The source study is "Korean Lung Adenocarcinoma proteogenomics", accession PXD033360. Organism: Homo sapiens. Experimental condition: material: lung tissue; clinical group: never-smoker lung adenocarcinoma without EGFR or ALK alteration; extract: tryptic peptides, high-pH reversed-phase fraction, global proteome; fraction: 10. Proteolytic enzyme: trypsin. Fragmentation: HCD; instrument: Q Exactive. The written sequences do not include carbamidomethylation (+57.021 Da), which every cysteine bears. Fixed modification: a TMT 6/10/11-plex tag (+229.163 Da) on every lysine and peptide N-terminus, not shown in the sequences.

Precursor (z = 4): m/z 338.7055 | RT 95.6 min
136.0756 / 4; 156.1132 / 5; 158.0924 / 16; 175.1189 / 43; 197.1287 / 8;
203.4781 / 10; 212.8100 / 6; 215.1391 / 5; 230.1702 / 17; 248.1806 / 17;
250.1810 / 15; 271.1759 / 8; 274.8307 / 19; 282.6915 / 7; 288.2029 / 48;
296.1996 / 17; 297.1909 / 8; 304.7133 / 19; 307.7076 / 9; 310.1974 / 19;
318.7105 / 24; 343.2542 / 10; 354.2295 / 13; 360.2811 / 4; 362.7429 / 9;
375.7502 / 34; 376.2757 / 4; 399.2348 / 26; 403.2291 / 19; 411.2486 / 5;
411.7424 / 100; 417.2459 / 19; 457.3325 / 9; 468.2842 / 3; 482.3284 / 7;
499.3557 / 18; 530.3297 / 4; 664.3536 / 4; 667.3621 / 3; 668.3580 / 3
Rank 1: LRHADLEIR
Confidence in the match: secure
Not ruled out: -
Modifications: only the fixed ones
Elemental formula: C56[13C]4H103N18[15N]O16
Error: -0.4 ppm
Share of listed intensity explained: 70%
Species: Homo sapiens
Neutral mass: 1350.793 Da
Peak labels: {"y1-17": 158.0924, "y1": 175.1189, "b3(3+)": 212.8100, "intact tag": 230.1702, "b2(2+)": 250.1810, "y2-17": 271.1759, "b5(3+)": 274.8307, "y2": 288.2029, "b3-17(2+)": 310.1974, "b3(2+)": 318.7105, "b1": 343.2542, "b4(2+)": 354.2295, "y3-18": 399.2348, "b5-17(2+)": 403.2291, "b5(2+)": 411.7424, "y3": 417.2459, "b6(2+)": 468.2842, "b2-17": 482.3284, "b2": 499.3557, "y4": 530.3297}